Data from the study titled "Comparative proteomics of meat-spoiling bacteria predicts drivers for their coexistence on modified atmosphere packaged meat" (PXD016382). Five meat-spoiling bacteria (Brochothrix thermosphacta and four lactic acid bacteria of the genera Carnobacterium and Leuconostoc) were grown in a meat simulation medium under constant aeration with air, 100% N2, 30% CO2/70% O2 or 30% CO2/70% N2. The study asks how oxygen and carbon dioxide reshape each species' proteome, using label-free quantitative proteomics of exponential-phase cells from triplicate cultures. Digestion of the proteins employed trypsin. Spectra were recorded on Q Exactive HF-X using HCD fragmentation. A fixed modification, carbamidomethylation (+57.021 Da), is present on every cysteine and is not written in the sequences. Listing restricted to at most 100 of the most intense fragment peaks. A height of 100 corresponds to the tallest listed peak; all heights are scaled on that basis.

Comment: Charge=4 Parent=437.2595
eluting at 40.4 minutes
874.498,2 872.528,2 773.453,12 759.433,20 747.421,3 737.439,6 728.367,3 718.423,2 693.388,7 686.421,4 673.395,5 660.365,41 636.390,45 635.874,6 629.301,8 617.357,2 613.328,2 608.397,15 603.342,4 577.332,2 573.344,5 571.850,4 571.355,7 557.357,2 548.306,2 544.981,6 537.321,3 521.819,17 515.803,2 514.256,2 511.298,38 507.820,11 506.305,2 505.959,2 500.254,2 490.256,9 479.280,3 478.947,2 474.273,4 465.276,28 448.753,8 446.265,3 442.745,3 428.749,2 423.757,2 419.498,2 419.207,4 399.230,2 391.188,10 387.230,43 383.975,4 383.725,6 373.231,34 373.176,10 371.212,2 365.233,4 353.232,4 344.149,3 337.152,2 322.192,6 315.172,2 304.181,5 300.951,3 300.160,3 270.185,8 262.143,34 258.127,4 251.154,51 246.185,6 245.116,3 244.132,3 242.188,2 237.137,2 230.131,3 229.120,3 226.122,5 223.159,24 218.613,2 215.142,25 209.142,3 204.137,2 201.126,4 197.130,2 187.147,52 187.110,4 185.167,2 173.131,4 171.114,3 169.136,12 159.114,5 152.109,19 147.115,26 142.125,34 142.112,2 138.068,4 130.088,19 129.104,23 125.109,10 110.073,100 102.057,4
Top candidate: LTPVRPSVHVGLVEDK (0.99)
PTMs: none
Formula: C78H132N22O23
Matched intensity: 53%
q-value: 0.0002
From protein: Alpha/beta hydrolase (BTBSAS_10145, A0A1D2K034)
Taxon: Brochothrix thermosphacta
Fragment ions:
y1 +K 147.12
y2 +D 262.14
y3 +E 391.19
y4 +V 490.26
y5 +L 603.34
y6 +G 660.37
y7 +V 759.43
y8²⁺ +H 448.75
y13³⁺ 478.95
y14³⁺ +P 511.30
y14⁴⁺ 383.73
y15³⁺ +T 544.98
b2 +LT 215.14
y1-H2O 129.10
y1-NH3 130.09
y2-H2O 244.13
y2-NH3 245.12
y3-H2O 373.18
y7-H2O²⁺ 371.21
b2-H2O 197.13
a2 187.15
int SV-CO 159.11
int GL 171.11
int SV 187.11
int VE-CO 201.13
int VH-CO 209.14
int VE 229.12
int VH 237.14
int VGL 270.19
int VED 344.15
int PVR 353.23
int GLVE 399.23
int PVRPS 537.32
int PVRPSV 636.39
imm. E 102.06
imm. H 110.07
y14⁴⁺ iso1 383.98
y13³⁺ iso1 479.28